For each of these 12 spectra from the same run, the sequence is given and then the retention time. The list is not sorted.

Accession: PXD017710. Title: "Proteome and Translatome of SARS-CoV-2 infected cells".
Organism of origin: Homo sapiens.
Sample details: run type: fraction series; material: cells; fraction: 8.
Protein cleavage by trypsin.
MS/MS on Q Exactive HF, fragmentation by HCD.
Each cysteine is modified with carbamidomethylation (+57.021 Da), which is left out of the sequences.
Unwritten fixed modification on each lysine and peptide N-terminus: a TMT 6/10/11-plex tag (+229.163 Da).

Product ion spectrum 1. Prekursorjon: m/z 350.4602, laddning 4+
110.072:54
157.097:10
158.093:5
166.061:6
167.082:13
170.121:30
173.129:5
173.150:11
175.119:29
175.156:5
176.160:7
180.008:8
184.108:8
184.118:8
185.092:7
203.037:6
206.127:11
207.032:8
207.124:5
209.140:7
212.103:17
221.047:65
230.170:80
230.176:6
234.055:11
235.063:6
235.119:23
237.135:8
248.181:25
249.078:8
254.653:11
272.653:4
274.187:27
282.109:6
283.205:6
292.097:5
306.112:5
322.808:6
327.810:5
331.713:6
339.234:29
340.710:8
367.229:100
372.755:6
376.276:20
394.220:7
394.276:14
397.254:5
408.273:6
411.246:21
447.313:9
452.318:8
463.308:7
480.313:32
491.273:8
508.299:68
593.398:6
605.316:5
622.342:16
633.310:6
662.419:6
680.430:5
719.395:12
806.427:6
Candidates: {"HIISPNPHVR": "99%"}
Annotation:
  110.072 H immonium
  157.097 int SP-CO
  158.093 y1-NH3
  167.082 int SP-H2O
  175.119 y1
  184.108 int PN-CO
  184.118 b1^2
  185.092 int SP
  206.127 y3^2
  207.124 int PH-CO
  209.140 int HV-CO
  212.103 int PN
  230.170 cleaved tag
  235.119 int PH
  237.135 int HV
  254.653 y4^2
  274.187 y2
  331.713 b4-H2O^2
  339.234 a1
  367.229 b1
  394.220 y3-NH3
  411.246 y3
  452.318 a2
  480.313 b2
  491.273 y4-NH3
  508.299 y4
  593.398 b3
  605.316 y5-NH3
  622.342 y5
  662.419 b4-H2O
  680.430 b4
  719.395 y6
  806.427 y7
Elution time: 18.6 minutes

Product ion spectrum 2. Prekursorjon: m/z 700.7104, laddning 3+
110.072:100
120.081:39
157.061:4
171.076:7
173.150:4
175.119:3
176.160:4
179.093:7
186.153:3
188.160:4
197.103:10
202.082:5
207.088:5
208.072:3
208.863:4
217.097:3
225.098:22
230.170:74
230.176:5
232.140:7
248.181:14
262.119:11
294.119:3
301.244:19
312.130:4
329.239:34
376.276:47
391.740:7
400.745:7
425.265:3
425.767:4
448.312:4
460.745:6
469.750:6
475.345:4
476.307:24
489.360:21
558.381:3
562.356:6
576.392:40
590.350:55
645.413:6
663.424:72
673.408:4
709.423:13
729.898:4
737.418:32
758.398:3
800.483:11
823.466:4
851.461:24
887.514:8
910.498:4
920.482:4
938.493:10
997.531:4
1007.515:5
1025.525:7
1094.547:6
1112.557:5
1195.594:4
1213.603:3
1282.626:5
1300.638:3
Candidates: {"VFNFNSSSTSHSSLK": "99%"}
Annotation:
  110.072 H immonium
  120.081 F immonium
  197.103 int SH-CO
  202.082 int NS
  207.088 int SH-H2O
  225.098 int SH
  230.170 cleaved tag
  262.119 int FN
  294.119 int SHS-H2O
  301.244 a1
  312.130 int SHS
  329.239 b1
  376.276 y1
  391.740 y5-H2O^2
  400.745 y5^2
  448.312 a2
  476.307 b2
  489.360 y2
  558.381 y3-H2O
  562.356 a3
  576.392 y3
  590.350 b3
  645.413 y4-H2O
  663.424 y4
  709.423 a4
  737.418 b4
  800.483 y5
  823.466 a5
  851.461 b5
  887.514 y6
  910.498 a6
  920.482 b6-H2O
  938.493 b6
  997.531 a7
  1007.515 b7-H2O
  1025.525 b7
  1094.547 b8-H2O
  1112.557 b8
  1195.594 b9-H2O
  1213.603 b9
  1282.626 b10-H2O
  1300.638 b10
Elution time: 64.9 minutes

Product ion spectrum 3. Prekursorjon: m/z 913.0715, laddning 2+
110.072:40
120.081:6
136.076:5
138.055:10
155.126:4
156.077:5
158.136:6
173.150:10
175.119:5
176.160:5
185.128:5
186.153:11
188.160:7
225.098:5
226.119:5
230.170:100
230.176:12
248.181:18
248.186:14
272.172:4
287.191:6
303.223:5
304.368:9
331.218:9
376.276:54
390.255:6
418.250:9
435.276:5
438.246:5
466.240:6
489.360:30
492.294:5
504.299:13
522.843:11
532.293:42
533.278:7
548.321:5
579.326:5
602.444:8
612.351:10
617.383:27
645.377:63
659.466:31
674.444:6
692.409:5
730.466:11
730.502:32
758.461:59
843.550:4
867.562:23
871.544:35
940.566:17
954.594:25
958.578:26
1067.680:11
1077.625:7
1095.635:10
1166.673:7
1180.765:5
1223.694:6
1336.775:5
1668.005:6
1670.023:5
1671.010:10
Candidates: {"TSNLLLSHAGILK": "99%"}
Annotation:
  110.072 H immonium
  225.098 int SH
  230.170 cleaved tag
  303.223 a1
  331.218 b1
  376.276 y1
  390.255 a2
  418.250 b2
  489.360 y2
  504.299 a3
  532.293 b3
  548.321 b8^2
  602.444 y3
  612.351 b10^2
  617.383 a4
  645.377 b4
  659.466 y4
  730.466 a5
  730.502 y5
  758.461 b5
  843.550 a6
  867.562 y6
  871.544 b6
  940.566 b7-H2O
  954.594 y7
  958.578 b7
  1067.680 y8
  1077.625 b8-H2O
  1095.635 b8
  1166.673 b9
  1180.765 y9
  1223.694 b10
  1336.775 b11
Elution time: 85.7 minutes

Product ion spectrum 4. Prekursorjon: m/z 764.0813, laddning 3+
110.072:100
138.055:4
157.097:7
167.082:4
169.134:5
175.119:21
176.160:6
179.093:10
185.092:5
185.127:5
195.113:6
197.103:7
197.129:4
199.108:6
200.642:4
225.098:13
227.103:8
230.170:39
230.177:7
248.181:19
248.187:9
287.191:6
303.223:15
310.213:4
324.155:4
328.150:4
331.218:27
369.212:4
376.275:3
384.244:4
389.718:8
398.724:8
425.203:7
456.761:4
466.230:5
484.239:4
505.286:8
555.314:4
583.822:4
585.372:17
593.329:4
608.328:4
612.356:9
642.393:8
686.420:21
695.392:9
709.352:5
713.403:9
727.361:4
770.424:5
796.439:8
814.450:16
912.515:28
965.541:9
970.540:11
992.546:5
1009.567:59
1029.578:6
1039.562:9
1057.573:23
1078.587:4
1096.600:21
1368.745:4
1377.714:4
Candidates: {"TPPSTTVGSHSPPETPVLTR": "99%"}
Annotation:
  110.072 H immonium
  157.097 int VG
  167.082 int PS-H2O
  169.134 int PV-CO
  175.119 y1
  185.092 int PS
  195.113 int PP
  197.103 int SH-CO
  197.129 int PV
  199.108 int TP
  225.098 int SH
  227.103 int PE
  230.170 cleaved tag
  303.223 a1
  310.213 int PVL
  324.155 int PPE
  328.150 int PET
  331.218 b1
  425.203 int PPET
  456.761 y8^2
  484.239 int PPSTT
  505.286 y9^2
  585.372 y5
  608.328 y11-H2O^2
  612.356 b4
  686.420 y6
  695.392 b5-H2O
  713.403 b5
  796.439 b6-H2O
  814.450 b6
  912.515 y8
  970.540 b8
  992.546 y9-NH3
  1009.567 y9
  1029.578 a9
  1039.562 b9-H2O
  1057.573 b9
  1078.587 y10-H2O
  1096.600 y10
  1377.714 y13
Elution time: 48.0 minutes

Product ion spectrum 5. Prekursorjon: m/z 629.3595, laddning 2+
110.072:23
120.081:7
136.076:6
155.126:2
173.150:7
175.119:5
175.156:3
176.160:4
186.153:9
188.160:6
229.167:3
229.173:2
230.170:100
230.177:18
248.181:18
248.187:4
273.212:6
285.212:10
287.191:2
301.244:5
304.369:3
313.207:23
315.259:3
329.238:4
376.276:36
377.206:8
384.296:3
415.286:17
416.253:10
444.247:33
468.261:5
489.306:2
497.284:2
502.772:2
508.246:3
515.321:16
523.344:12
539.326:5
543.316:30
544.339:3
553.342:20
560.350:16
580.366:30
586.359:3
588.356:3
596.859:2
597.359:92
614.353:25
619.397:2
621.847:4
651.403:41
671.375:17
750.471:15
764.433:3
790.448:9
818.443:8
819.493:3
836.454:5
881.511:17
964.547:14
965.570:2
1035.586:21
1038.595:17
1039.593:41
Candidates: {"M(+15.99)MVAGFK": "99%"}
Annotation:
  120.081 F immonium
  230.170 cleaved tag
  376.276 y1
  377.206 b1
  444.247 b2-CH4SO
  508.246 b2
  523.344 y2
  543.316 b3-CH4SO
  580.366 y3
  597.359 parent-CH4SO^2
  614.353 b4-CH4SO
  651.403 y4
  671.375 b5-CH4SO
  750.471 y5
  818.443 b6-CH4SO
  881.511 y6
Elution time: 58.2 minutes

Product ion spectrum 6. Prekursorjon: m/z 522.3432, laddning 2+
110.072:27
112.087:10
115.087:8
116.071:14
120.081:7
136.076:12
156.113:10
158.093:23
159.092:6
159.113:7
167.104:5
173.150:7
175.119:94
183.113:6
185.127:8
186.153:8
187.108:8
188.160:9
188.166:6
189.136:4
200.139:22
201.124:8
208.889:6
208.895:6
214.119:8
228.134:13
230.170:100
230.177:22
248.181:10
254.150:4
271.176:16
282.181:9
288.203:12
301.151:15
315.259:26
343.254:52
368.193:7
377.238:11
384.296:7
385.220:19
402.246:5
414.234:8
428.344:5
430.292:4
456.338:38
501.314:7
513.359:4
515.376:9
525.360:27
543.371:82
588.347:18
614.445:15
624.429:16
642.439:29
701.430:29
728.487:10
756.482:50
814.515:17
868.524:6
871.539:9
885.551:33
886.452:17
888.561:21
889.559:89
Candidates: {"LLSVNIR": "99%"}
Annotation:
  112.087 R-NH3 immonium
  158.093 y1-NH3
  159.113 int SV-CO
  175.119 y1
  183.113 int LS-H2O
  187.108 int SV
  200.139 int NI-CO
  201.124 int LS
  214.119 int VN
  228.134 int NI
  230.170 cleaved tag
  271.176 y2-NH3
  288.203 y2
  301.151 int SVN
  315.259 a1
  343.254 b1
  385.220 y3-NH3
  402.246 y3
  414.234 int LSVN
  428.344 a2
  456.338 b2
  501.314 y4
  515.376 a3
  525.360 b3-H2O
  543.371 b3
  588.347 y5
  614.445 a4
  624.429 b4-H2O
  642.439 b4
  701.430 y6
  728.487 a5
  756.482 b5
Elution time: 72.1 minutes

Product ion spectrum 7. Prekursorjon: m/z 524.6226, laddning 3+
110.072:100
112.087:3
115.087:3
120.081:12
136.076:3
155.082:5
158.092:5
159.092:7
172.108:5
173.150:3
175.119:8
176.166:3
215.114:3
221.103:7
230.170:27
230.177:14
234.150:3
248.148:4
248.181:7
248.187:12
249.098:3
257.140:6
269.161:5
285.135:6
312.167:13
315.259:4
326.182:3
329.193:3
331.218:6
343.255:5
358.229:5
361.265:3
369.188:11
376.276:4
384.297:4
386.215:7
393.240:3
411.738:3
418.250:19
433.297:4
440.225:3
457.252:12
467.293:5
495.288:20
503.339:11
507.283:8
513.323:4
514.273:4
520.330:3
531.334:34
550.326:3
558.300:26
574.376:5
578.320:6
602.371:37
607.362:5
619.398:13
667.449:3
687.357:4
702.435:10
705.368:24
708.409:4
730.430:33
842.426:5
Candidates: {"TSLAQHFTAGPGR": "99%"}
Annotation:
  110.072 H immonium
  112.087 R-NH3 immonium
  120.081 F immonium
  155.082 int GP
  158.092 y1-NH3
  175.119 y1
  215.114 y2-NH3
  230.170 cleaved tag
  257.140 int HF-CO
  285.135 int HF
  312.167 y3-NH3
  329.193 y3
  331.218 b1
  369.188 y4-NH3
  386.215 y4
  418.250 b2
  440.225 y5-NH3
  457.252 y5
  503.339 a3
  513.323 b3-H2O
  531.334 b3
  558.300 y6
  574.376 a4
  602.371 b4
  687.357 y7-H2O
  702.435 a5
  705.368 y7
  730.430 b5
  842.426 y8
Elution time: 38.2 minutes

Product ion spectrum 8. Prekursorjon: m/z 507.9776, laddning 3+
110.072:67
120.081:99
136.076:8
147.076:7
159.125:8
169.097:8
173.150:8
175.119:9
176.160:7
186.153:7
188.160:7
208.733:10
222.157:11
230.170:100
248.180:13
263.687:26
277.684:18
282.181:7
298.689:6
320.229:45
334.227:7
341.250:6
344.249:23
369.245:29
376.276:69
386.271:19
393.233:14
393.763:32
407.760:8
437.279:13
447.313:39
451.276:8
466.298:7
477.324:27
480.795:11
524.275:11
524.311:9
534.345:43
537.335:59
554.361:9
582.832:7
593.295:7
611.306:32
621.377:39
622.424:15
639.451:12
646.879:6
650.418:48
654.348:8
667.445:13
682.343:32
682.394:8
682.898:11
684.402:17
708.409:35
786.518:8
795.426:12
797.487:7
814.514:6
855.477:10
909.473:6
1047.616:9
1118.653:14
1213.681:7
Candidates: {"RPALFSSSAK": "99%"}
Annotation:
  120.081 F immonium
  169.097 int PA
  230.170 cleaved tag
  277.684 b3^2
  282.181 int PAL
  334.227 b4^2
  376.276 y1
  386.271 b1
  407.760 b5^2
  447.313 y2
  451.276 b6^2
  466.298 b2-NH3
  534.345 y3
  537.335 b3-NH3
  554.361 b3
  621.377 y4
  639.451 a4
  650.418 b4-NH3
  667.445 b4
  708.409 y5
  786.518 a5
  797.487 b5-NH3
  814.514 b5
  855.477 y6
Elution time: 40.6 minutes

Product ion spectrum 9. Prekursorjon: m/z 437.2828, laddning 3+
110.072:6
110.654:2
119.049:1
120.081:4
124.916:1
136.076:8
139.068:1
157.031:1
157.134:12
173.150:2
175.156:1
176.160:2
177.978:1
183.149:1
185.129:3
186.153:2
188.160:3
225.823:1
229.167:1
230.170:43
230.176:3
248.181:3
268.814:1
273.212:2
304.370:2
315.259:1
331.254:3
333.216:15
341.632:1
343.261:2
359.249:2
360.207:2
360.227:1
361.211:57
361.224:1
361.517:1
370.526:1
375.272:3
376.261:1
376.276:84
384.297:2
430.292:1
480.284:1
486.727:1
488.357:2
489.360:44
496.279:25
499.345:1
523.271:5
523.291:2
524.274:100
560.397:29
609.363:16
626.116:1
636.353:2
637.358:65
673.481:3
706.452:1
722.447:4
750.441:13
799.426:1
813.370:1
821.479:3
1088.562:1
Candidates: {"MYLLALK": "99%"}
Annotation:
  136.076 Y immonium
  157.134 int LA-CO
  185.129 int LA
  230.170 cleaved tag
  333.216 a1
  359.249 y1-NH3
  361.211 b1
  376.276 y1
  489.360 y2
  496.279 a2
  524.274 b2
  560.397 y3
  609.363 a3
  637.358 b3
  673.481 y4
  722.447 a4
  750.441 b4
  821.479 b5
Elution time: 112.5 minutes

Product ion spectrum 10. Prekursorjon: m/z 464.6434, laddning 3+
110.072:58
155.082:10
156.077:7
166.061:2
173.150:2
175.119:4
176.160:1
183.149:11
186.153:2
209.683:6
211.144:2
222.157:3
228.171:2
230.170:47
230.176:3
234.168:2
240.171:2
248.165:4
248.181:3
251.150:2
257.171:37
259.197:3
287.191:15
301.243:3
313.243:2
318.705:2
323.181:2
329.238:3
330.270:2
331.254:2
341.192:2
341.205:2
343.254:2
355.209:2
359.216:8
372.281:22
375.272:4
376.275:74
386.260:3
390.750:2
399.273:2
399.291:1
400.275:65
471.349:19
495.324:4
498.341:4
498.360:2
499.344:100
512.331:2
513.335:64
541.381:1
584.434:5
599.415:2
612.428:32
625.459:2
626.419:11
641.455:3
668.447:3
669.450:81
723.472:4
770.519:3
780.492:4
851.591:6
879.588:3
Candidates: {"GLVLGPIHK": "99%"}
Annotation:
  110.072 H immonium
  155.082 int GP
  183.149 int PI-CO
  211.144 int PI
  230.170 cleaved tag
  251.150 int IH
  257.171 y2^2
  259.197 a1
  287.191 b1
  372.281 a2
  376.275 y1
  390.750 y5^2
  400.275 b2
  471.349 a3
  495.324 y2-H2O
  499.344 b3
  513.335 y2
  584.434 a4
  612.428 b4
  626.419 y3
  641.455 a5
  669.450 b5
  723.472 y4
  780.492 y5
  851.591 a7
  879.588 b7
Elution time: 70.3 minutes

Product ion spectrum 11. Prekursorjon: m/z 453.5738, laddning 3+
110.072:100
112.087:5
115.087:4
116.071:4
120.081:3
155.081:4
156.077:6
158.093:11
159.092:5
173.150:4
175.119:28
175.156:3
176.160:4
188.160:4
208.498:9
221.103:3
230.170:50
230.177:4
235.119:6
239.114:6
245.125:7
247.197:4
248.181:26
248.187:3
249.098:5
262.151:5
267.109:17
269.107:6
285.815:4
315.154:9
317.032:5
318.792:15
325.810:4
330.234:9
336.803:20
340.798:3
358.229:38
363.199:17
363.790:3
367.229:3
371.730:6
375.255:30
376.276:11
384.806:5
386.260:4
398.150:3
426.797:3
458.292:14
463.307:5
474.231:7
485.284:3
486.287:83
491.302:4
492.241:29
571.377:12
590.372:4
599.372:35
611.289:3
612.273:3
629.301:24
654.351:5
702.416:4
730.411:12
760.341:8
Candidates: {"QQLMHETSR": "99%"}
Annotation:
  110.072 H immonium
  112.087 R-NH3 immonium
  158.093 y1-NH3
  175.119 y1
  230.170 cleaved tag
  239.114 int HE-CO
  245.125 y2-NH3
  249.098 int HE-H2O
  262.151 y2
  267.109 int HE
  269.107 int MH
  315.154 y5^2
  330.234 a1
  358.229 b1
  363.199 y3
  398.150 int MHE
  458.292 a2
  474.231 y4-H2O
  486.287 b2
  492.241 y4
  571.377 a3
  599.372 b3
  611.289 y5-H2O
  612.273 y5-NH3
  629.301 y5
  702.416 a4
  730.411 b4
  760.341 y6
Elution time: 14.0 minutes

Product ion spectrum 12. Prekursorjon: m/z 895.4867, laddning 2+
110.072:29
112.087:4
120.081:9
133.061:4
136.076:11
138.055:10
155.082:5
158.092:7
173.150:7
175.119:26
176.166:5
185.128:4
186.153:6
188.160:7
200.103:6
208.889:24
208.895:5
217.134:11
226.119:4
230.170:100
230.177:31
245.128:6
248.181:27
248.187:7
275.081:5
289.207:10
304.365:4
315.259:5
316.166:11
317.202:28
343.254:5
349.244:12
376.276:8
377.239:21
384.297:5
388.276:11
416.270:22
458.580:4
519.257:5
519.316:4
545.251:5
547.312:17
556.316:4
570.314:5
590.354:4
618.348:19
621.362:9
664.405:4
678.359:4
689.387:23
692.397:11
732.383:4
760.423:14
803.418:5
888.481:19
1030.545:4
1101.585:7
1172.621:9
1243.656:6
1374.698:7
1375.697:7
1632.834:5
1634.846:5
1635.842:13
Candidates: {"SVMAAAQVAGLNCLR": "99%"}
Annotation:
  112.087 R-NH3 immonium
  158.092 y1-NH3
  175.119 y1
  230.170 cleaved tag
  289.207 a1
  317.202 b1
  388.276 a2
  416.270 b2
  519.316 a3
  545.251 y4-NH3
  547.312 b3
  590.354 a4
  618.348 b4
  689.387 b5
  732.383 y6
  760.423 b6
  803.418 y7
  888.481 b7
  1030.545 y9
  1101.585 y10
  1172.621 y11
  1243.656 y12
  1374.698 y13
  1375.697 y13 isotope
Elution time: 91.4 minutes